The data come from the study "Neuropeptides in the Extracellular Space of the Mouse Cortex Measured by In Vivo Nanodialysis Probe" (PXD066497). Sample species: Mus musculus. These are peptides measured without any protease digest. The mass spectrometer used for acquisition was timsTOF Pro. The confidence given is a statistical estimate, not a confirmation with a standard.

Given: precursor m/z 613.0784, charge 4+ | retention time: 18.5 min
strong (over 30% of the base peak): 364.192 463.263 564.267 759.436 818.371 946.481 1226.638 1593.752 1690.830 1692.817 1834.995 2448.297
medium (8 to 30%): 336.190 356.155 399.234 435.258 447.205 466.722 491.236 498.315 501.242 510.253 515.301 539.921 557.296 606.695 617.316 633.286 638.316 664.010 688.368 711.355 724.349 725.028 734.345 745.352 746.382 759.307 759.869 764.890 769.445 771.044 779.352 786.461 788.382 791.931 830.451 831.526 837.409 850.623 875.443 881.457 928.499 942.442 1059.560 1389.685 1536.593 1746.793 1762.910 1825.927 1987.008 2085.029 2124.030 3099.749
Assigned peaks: y4 (447.21); y8 (818.37); y9 +K (946.48); y10 +L (1059.56); y13 +AQM (1389.69); y15 +GF (1593.75); y16 +P (1690.83); y17^2+ +A (881.46); y19 +PK (1987.01); b3 +[Acetyl]-ALH (364.19); b4 +V (463.26); b7 +PKA (759.44); y14-H2O^2+ (759.87); y15-H2O^2+ (788.38); y16-NH3^2+ (837.41); b6-NH3^2+ (336.19); internal-PGFAQ (501.24)
Suggested sequence: [Acetyl]-ALHVPKAPGFAQMLKDGAKHFSG - 0.90
Modified residues: acetylation on the N-terminus
Formula: C112H173N31O29S
Theoretical neutral mass: 2448.2736 Da
Intensity explained: 36%
Bonds covered: 10 of 22
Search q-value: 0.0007
Stretches of unproven order: A1-H3, P5-K6, G9-F10, A11-M13, D16-K19, H20-G23